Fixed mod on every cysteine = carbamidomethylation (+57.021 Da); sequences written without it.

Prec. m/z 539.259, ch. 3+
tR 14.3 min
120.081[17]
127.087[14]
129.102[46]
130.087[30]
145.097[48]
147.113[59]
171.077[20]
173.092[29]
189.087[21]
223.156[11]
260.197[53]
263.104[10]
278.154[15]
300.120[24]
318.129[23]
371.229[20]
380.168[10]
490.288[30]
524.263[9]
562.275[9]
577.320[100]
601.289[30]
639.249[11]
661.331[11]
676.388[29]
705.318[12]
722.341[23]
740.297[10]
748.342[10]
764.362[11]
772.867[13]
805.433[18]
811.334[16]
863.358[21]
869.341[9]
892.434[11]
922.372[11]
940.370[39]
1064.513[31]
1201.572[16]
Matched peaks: y1 = 147.113, y2 = 260.197, y4 = 490.288, y5 = 577.320, y6 = 676.388, y7 = 805.433, y10 = 1064.513, y11 = 1201.572, y11 2+ = 601.289, y13 2+ = 722.341, y14 2+ = 772.867, b2 = 173.092, b8 = 811.334, b9 = 940.370, y1-H2O = 129.102, y1-NH3 = 130.087, y3-H2O = 371.229, b9-H2O = 922.372, a2 = 145.097, int. ST-H2O = 171.077, int. ST = 189.087, int. STE-H2O = 300.120, int. STE = 318.129, int. NQH = 380.168
Hits:
1) ATNQHGSDEVSTELK | 0.99
Matched intensity: 79% | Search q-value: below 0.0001

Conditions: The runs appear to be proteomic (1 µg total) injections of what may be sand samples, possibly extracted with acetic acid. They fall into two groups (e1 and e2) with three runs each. Digest: trypsin. The method of fragmentation was HCD.